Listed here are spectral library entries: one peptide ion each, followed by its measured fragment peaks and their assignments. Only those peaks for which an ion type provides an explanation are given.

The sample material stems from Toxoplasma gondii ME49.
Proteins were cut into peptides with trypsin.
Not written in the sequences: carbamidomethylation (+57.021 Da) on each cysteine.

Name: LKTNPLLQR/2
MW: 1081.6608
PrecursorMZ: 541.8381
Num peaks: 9
175.119 8 y1
242.186 21 b2
303.177 4 y2
421.249 3 y7^2+
485.291 22 y8^2+
532.830 23 precursor-H2O^2+
626.398 32 y5
740.439 20 y6
841.489 100 y7
Posterior probability: 99%